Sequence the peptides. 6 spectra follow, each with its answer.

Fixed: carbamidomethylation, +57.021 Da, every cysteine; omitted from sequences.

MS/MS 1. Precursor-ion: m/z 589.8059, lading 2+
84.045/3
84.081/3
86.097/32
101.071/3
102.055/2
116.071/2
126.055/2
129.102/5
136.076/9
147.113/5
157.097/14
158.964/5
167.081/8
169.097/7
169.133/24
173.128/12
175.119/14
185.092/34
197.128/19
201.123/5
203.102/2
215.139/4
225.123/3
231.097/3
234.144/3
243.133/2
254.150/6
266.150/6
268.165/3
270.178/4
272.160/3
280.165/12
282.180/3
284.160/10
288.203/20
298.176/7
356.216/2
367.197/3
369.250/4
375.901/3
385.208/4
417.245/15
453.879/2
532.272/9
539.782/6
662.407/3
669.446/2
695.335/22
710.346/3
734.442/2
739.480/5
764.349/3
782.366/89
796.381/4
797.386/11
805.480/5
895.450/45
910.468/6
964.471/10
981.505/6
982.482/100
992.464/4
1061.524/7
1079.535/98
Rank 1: VPSISYDELR - firm
Theoretical neutral mass: 1177.5979 Da | Stretches of unproven order: none
Assigned peaks:
84.045/3 (imm(E-H2O))
84.081/3 (none)
86.097/32 (imm(L/I))
101.071/3 (none)
102.055/2 (imm(E))
116.071/2 (none)
126.055/2 (none)
129.102/5 (none)
136.076/9 (imm(Y))
147.113/5 (none)
157.097/14 (PS-CO internal)
158.964/5 (none)
167.081/8 (PS-H2O internal)
169.097/7 (none)
169.133/24 (a2)
173.128/12 (SI-CO internal)
175.119/14 (y1)
185.092/34 (PS internal)
197.128/19 (b2)
201.123/5 (SI internal)
203.102/2 (none)
215.139/4 (EL-CO internal)
225.123/3 (EL-H2O internal)
231.097/3 (none)
234.144/3 (none)
243.133/2 (EL internal)
254.150/6 (none)
266.150/6 (b3-H2O)
268.165/3 (none)
270.178/4 (none)
272.160/3 (none)
280.165/12 (PSI-H2O internal)
282.180/3 (none)
284.160/10 (b3)
288.203/20 (y2)
298.176/7 (PSI internal)
356.216/2 (none)
367.197/3 (none)
369.250/4 (none)
375.901/3 (none)
385.208/4 (PSIS internal)
417.245/15 (y3)
453.879/2 (none)
532.272/9 (y4)
539.782/6 (none)
662.407/3 (none)
669.446/2 (none)
695.335/22 (y5)
710.346/3 (none)
734.442/2 (none)
739.480/5 (none)
764.349/3 (y6-H2O)
782.366/89 (y6)
796.381/4 (none)
797.386/11 (none)
805.480/5 (none)
895.450/45 (y7)
910.468/6 (none)
964.471/10 (y8-H2O)
981.505/6 (none)
982.482/100 (y8)
992.464/4 (none)
1061.524/7 (y9-H2O)
1079.535/98 (y9)

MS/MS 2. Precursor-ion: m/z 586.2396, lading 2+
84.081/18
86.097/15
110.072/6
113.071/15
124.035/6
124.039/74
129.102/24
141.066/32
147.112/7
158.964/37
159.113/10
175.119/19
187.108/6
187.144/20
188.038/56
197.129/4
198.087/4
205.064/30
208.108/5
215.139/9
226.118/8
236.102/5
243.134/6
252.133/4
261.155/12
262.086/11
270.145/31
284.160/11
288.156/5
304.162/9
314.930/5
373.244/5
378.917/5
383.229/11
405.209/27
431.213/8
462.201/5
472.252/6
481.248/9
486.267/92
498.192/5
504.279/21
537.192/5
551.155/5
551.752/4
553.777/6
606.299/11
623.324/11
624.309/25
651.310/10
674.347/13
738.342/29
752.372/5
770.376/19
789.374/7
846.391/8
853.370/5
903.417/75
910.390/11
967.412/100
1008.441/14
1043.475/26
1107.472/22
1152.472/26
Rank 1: GM[Oxidation]GGDSM[Oxidation]VTER - firm
Theoretical neutral mass: 1170.4645 Da | Stretches of unproven order: G1-M2
Assigned peaks:
84.081/18 (none)
86.097/15 (none)
110.072/6 (none)
113.071/15 (none)
124.035/6 (none)
124.039/74 (none)
129.102/24 (none)
141.066/32 (b2-CH4SO)
147.112/7 (none)
158.964/37 (none)
159.113/10 (none)
175.119/19 (y1)
187.108/6 (none)
187.144/20 (none)
188.038/56 (none)
197.129/4 (none)
198.087/4 (b3-CH4SO)
205.064/30 (b2)
208.108/5 (none)
215.139/9 (none)
226.118/8 (none)
236.102/5 (none)
243.134/6 (none)
252.133/4 (none)
261.155/12 (none)
262.086/11 (b3)
270.145/31 (none)
284.160/11 (none)
288.156/5 (none)
304.162/9 (y2)
314.930/5 (none)
373.244/5 (none)
378.917/5 (none)
383.229/11 (none)
405.209/27 (y3)
431.213/8 (none)
462.201/5 (none)
472.252/6 (none)
481.248/9 (none)
486.267/92 (y4-H2O)
498.192/5 (none)
504.279/21 (y4)
537.192/5 (none)
551.155/5 (none)
551.752/4 (none)
553.777/6 (none)
606.299/11 (none)
623.324/11 (none)
624.309/25 (none)
651.310/10 (y5)
674.347/13 (y6-CH4SO)
738.342/29 (y6)
752.372/5 (none)
770.376/19 (none)
789.374/7 (y7-CH4SO)
846.391/8 (y8-CH4SO)
853.370/5 (y7)
903.417/75 (y9-CH4SO)
910.390/11 (y8)
967.412/100 (y9)
1008.441/14 (none)
1043.475/26 (none)
1107.472/22 (none)
1152.472/26 (none)

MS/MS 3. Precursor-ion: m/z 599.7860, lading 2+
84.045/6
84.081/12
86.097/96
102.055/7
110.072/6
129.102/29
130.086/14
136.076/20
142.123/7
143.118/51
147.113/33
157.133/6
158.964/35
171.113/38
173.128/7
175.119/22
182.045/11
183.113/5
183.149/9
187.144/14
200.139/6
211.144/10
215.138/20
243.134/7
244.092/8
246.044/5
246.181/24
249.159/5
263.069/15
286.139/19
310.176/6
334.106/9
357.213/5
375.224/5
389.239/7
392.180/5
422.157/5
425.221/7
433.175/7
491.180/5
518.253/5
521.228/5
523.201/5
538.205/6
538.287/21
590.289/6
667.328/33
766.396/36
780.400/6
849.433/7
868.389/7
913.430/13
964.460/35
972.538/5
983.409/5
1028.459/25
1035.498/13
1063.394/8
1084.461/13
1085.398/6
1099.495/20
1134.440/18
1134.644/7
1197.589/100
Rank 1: VADM[Oxidation]VEYEVK - firm
Theoretical neutral mass: 1197.5587 Da | Stretches of unproven order: none
Assigned peaks:
84.045/6 (imm(E-H2O))
84.081/12 (imm(K-NH3))
86.097/96 (none)
102.055/7 (imm(E))
110.072/6 (none)
129.102/29 (y1-H2O)
130.086/14 (y1-NH3)
136.076/20 (imm(Y))
142.123/7 (none)
143.118/51 (a2)
147.113/33 (y1)
157.133/6 (none)
158.964/35 (none)
171.113/38 (b2)
173.128/7 (none)
175.119/22 (none)
182.045/11 (none)
183.113/5 (none)
183.149/9 (none)
187.144/14 (none)
200.139/6 (none)
211.144/10 (none)
215.138/20 (none)
243.134/7 (none)
244.092/8 (none)
246.044/5 (none)
246.181/24 (y2)
249.159/5 (none)
263.069/15 (none)
286.139/19 (b3)
310.176/6 (none)
334.106/9 (ADM[Oxidation] internal)
357.213/5 (y3-H2O)
375.224/5 (y3)
389.239/7 (none)
392.180/5 (VEY internal)
422.157/5 (EYE internal)
425.221/7 (none)
433.175/7 (b4)
491.180/5 (DM[Oxidation]VE internal)
518.253/5 (none)
521.228/5 (VEYE internal)
523.201/5 (none)
538.205/6 (none)
538.287/21 (y4)
590.289/6 (none)
667.328/33 (y5)
766.396/36 (y6)
780.400/6 (none)
849.433/7 (y7-CH4SO)
868.389/7 (none)
913.430/13 (y7)
964.460/35 (y8-CH4SO)
972.538/5 (none)
983.409/5 (none)
1028.459/25 (y8)
1035.498/13 (y9-CH4SO)
1063.394/8 (none)
1084.461/13 (none)
1085.398/6 (none)
1099.495/20 (y9)
1134.440/18 (none)
1134.644/7 (none)
1197.589/100 (none)

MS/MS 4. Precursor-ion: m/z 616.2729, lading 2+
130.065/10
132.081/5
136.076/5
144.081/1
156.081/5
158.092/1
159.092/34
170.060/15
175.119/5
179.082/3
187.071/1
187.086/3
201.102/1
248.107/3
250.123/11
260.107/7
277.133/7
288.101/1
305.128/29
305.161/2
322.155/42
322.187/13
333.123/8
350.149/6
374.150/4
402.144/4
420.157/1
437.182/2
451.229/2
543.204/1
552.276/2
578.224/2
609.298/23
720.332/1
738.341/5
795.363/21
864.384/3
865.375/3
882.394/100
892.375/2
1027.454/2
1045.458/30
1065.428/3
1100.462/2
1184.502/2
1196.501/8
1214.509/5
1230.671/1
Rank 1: WYSGEGTEFR - firm
Theoretical neutral mass: 1230.5306 Da | Stretches of unproven order: none
Assigned peaks:
130.065/10 (none)
132.081/5 (none)
136.076/5 (imm(Y))
144.081/1 (none)
156.081/5 (none)
158.092/1 (y1-NH3)
159.092/34 (imm(W))
170.060/15 (none)
175.119/5 (y1)
179.082/3 (none)
187.071/1 (GE internal)
187.086/3 (none)
201.102/1 (none)
248.107/3 (none)
250.123/11 (none)
260.107/7 (none)
277.133/7 (none)
288.101/1 (none)
305.128/29 (none)
305.161/2 (none)
322.155/42 (a2)
322.187/13 (y2)
333.123/8 (none)
350.149/6 (b2)
374.150/4 (none)
402.144/4 (none)
420.157/1 (none)
437.182/2 (b3)
451.229/2 (y3)
543.204/1 (none)
552.276/2 (y4)
578.224/2 (none)
609.298/23 (y5)
720.332/1 (y6-H2O)
738.341/5 (y6)
795.363/21 (y7)
864.384/3 (y8-H2O)
865.375/3 (y8-NH3)
882.394/100 (y8)
892.375/2 (none)
1027.454/2 (y9-H2O)
1045.458/30 (y9)
1065.428/3 (none)
1100.462/2 (none)
1184.502/2 (none)
1196.501/8 (none)
1214.509/5 (none)
1230.671/1 (none)

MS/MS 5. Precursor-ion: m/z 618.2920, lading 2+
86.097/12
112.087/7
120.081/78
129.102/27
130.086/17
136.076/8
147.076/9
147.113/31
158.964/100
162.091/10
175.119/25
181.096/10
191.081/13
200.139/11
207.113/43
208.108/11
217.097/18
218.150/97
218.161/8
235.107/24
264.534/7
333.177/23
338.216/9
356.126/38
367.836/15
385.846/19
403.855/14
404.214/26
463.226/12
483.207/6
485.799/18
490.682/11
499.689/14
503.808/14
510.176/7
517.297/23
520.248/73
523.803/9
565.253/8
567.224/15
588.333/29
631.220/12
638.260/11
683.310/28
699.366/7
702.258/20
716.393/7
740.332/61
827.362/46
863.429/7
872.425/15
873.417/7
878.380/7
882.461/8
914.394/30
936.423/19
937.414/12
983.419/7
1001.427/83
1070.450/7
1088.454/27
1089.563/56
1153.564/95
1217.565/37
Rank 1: QPM[Oxidation]M[Oxidation]QALADAK - firm
Theoretical neutral mass: 1234.5686 Da | Stretches of unproven order: Q1-M3
Assigned peaks:
86.097/12 (imm(L/I))
112.087/7 (none)
120.081/78 (none)
129.102/27 (y1-H2O)
130.086/17 (y1-NH3)
136.076/8 (none)
147.076/9 (none)
147.113/31 (y1)
158.964/100 (none)
162.091/10 (none)
175.119/25 (none)
181.096/10 (none)
191.081/13 (none)
200.139/11 (y2-H2O)
207.113/43 (none)
208.108/11 (b2-H2O)
217.097/18 (none)
218.150/97 (y2)
218.161/8 (none)
235.107/24 (none)
264.534/7 (none)
333.177/23 (y3)
338.216/9 (none)
356.126/38 (b3-NH3)
367.836/15 (none)
385.846/19 (none)
403.855/14 (none)
404.214/26 (y4)
463.226/12 (none)
483.207/6 (none)
485.799/18 (none)
490.682/11 (none)
499.689/14 (none)
503.808/14 (none)
510.176/7 (none)
517.297/23 (y5)
520.248/73 (none)
523.803/9 (none)
565.253/8 (none)
567.224/15 (none)
588.333/29 (y6)
631.220/12 (b5-NH3)
638.260/11 (none)
683.310/28 (none)
699.366/7 (y7-NH3)
702.258/20 (b6-NH3)
716.393/7 (y7)
740.332/61 (none)
827.362/46 (none)
863.429/7 (y8)
872.425/15 (none)
873.417/7 (none)
878.380/7 (none)
882.461/8 (none)
914.394/30 (none)
936.423/19 (none)
937.414/12 (none)
983.419/7 (none)
1001.427/83 (none)
1070.450/7 (none)
1088.454/27 (none)
1089.563/56 (none)
1153.564/95 (none)
1217.565/37 (none)

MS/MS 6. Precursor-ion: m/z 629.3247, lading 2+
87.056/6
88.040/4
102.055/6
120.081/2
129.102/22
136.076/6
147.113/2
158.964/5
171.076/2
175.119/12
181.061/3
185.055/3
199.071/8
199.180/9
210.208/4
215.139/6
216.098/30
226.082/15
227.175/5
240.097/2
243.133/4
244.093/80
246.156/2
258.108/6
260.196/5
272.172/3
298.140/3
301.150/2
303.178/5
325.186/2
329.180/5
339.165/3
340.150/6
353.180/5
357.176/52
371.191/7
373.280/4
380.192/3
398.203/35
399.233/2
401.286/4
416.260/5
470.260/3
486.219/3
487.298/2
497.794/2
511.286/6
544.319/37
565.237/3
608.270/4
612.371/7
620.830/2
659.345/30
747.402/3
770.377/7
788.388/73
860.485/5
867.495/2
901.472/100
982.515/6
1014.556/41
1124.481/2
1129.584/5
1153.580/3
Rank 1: NEIIEDGALGAR - firm
Theoretical neutral mass: 1256.6361 Da | Stretches of unproven order: N1-E2
Assigned peaks:
87.056/6 (a1)
88.040/4 (imm(D))
102.055/6 (imm(E))
120.081/2 (none)
129.102/22 (none)
136.076/6 (none)
147.113/2 (none)
158.964/5 (none)
171.076/2 (none)
175.119/12 (y1)
181.061/3 (none)
185.055/3 (none)
199.071/8 (none)
199.180/9 (II-CO internal)
210.208/4 (none)
215.139/6 (EI-CO internal)
216.098/30 (a2)
226.082/15 (b2-H2O)
227.175/5 (II internal)
240.097/2 (none)
243.133/4 (EI internal)
244.093/80 (b2)
246.156/2 (y2)
258.108/6 (none)
260.196/5 (none)
272.172/3 (none)
298.140/3 (none)
301.150/2 (none)
303.178/5 (y3)
325.186/2 (none)
329.180/5 (a3)
339.165/3 (b3-H2O)
340.150/6 (b3-NH3)
353.180/5 (none)
357.176/52 (b3)
371.191/7 (none)
373.280/4 (none)
380.192/3 (none)
398.203/35 (none)
399.233/2 (y4-NH3)
401.286/4 (none)
416.260/5 (y4)
470.260/3 (b4)
486.219/3 (none)
487.298/2 (y5)
497.794/2 (none)
511.286/6 (none)
544.319/37 (y6)
565.237/3 (none)
608.270/4 (none)
612.371/7 (none)
620.830/2 (none)
659.345/30 (y7)
747.402/3 (none)
770.377/7 (y8-H2O)
788.388/73 (y8)
860.485/5 (none)
867.495/2 (none)
901.472/100 (y9)
982.515/6 (none)
1014.556/41 (y10)
1124.481/2 (none)
1129.584/5 (none)
1153.580/3 (none)

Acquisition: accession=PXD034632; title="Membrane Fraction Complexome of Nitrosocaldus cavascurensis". The sample was obtained from Candidatus Nitrosocaldus cavascurensis. Protein cleavage by trypsin. Recorded on Q Exactive HF. Peaks come from MaxQuant's processed lists, in which most multiply charged fragments are given as 1+.